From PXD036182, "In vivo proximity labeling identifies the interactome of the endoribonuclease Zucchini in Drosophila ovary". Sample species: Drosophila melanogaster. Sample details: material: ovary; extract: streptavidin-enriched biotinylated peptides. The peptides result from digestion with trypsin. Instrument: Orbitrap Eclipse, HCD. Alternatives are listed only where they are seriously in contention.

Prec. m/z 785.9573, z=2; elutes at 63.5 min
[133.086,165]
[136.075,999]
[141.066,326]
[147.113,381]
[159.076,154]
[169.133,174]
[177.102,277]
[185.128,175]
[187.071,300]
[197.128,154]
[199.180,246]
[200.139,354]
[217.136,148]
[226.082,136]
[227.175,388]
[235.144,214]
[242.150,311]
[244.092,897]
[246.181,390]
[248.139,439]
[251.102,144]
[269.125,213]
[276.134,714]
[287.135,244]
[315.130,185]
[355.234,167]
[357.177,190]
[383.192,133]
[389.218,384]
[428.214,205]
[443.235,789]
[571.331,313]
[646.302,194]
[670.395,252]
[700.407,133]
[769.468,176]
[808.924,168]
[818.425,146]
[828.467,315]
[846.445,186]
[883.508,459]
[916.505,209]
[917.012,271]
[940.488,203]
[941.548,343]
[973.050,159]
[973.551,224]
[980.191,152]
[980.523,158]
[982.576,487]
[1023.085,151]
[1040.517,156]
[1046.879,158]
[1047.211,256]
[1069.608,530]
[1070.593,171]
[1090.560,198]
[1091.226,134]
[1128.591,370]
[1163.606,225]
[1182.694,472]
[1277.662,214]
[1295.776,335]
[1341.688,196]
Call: [+57.0215]-FAIIQLQLLQGNR - favoured, 70%
Peak labels: 700.407 -> y6 | 828.467 -> y7 | 941.548 -> y8 | 1069.608 -> y9 | 1182.694 -> y10 | 1295.776 -> y11 | 276.134 -> b2 | 389.218 -> b3 | 177.102 -> a1 | 248.139 -> a2 | 355.234 -> int IIQ